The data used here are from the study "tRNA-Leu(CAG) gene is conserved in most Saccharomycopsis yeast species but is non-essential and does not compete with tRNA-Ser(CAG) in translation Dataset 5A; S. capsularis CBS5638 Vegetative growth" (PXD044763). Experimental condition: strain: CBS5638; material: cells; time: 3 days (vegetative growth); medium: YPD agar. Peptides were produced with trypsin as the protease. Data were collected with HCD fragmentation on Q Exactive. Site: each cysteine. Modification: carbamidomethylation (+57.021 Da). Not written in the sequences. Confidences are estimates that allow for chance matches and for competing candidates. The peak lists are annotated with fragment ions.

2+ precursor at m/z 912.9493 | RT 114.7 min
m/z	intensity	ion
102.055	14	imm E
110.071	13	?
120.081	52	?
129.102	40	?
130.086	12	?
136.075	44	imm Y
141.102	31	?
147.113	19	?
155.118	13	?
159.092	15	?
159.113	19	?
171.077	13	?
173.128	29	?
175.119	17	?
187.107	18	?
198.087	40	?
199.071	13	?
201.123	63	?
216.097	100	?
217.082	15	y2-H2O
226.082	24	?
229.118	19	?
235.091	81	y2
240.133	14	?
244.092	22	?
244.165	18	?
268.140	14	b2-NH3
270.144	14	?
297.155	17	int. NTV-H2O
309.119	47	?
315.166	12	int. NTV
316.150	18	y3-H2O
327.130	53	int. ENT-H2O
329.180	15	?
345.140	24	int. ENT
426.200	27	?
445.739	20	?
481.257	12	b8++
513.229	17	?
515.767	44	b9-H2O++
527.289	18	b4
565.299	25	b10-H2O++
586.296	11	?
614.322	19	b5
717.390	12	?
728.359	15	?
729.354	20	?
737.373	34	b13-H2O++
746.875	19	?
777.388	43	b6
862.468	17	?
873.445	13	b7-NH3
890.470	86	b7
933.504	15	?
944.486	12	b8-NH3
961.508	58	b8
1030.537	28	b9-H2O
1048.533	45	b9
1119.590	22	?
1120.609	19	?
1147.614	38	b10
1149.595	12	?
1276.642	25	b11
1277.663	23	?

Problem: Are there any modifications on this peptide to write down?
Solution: No modification to report.

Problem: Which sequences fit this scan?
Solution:
- QRLESYIASVENTVTD (99%)